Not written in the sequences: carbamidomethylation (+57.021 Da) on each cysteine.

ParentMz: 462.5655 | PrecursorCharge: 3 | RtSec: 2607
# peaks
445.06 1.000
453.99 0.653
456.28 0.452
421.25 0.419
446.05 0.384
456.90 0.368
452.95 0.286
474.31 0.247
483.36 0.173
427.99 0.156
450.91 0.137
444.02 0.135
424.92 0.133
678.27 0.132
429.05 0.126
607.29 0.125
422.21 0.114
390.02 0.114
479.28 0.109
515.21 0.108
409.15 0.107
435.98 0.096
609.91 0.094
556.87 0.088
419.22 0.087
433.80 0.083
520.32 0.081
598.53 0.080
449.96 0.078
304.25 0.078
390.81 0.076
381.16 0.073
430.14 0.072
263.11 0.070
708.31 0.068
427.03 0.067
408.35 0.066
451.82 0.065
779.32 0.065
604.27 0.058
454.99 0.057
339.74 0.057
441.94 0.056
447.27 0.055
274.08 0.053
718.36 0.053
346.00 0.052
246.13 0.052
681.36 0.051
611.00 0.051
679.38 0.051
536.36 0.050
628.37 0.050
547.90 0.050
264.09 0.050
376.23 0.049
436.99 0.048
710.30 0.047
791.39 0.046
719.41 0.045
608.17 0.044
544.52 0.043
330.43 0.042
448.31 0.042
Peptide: GDDHPSVASVFVR (0.99)
PTMs: none
Elemental formula: C60H92N18O20
Calculated mass: 1384.6735 Da
Explained intensity: 29%
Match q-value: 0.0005
Observed mass: 1384.675 Da
Order taken from the database: G1-V7, V12-R13
Peak assignments:
274.08 → y2
339.74 → y6 2+
390.02 → b8 2+
421.25 → y3
422.21 → y3 13C
424.92 → b4 or b9-H2O 2+
433.80 → b9 2+
456.90 → parent-H2O 3+
474.31 → b10-H2O 2+
483.36 → b10 2+
520.32 → y4
556.87 → b11 2+
607.29 → y5 or y11 2+
678.27 → y6
679.38 → y6 13C
708.31 → b7
779.32 → b8

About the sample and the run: Digestion enzyme: trypsin. Dissociation method: CID. Fragments were measured at unit resolution, so match them within 0.5 m/z.